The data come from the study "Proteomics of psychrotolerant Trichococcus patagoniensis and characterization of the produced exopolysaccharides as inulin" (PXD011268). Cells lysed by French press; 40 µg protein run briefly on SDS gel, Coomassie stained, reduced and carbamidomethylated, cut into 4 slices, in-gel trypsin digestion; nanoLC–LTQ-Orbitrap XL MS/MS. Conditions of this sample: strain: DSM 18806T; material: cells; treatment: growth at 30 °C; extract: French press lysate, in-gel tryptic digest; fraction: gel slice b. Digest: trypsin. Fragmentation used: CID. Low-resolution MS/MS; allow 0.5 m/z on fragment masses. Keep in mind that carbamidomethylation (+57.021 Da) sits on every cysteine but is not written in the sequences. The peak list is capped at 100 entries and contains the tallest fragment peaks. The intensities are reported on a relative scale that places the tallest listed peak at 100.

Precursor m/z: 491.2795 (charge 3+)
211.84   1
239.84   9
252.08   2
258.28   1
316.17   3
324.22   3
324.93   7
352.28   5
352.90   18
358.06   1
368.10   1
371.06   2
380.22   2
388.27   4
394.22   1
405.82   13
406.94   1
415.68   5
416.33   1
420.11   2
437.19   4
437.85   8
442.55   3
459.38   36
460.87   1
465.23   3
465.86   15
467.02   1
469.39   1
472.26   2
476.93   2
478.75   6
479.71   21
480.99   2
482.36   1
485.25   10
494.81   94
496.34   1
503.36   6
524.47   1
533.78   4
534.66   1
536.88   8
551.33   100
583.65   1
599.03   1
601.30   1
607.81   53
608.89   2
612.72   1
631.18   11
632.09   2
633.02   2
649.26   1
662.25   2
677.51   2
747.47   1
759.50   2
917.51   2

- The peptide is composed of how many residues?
  Length: 13 residues.

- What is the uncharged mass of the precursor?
  The calculation (m/z − 1.00728) × 3 returns 1470.817 Da.

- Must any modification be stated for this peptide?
  The answer is no.

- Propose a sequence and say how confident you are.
  * EQIIASAKKDNVR	very strong, 99%

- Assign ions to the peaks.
  y3 (388.27), y4 (503.36), y5 (631.18), y5²⁺ (316.17), y6 (759.50), y6²⁺ (380.22), y7²⁺ (415.68), y8²⁺ (459.38), y9²⁺ (494.81), y10²⁺ (551.33), y11²⁺ (607.81), y11³⁺ (405.82), b10-H2O²⁺ (533.78), b9²⁺ or y4-H2O (485.25), y5 13C (632.09)

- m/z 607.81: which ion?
  Ion: y11²⁺. m/z: 607.81. Corresponds to the last 11 residues (IIASAKKDNVR), charge 2+.

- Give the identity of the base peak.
  The peak at m/z 551.33 is assigned to y10²⁺, which represents the last 10 residues (IASAKKDNVR), charge 2+.

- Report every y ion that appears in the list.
  y3, y4, y5, y6, y7, y8, y9, y10 and y11.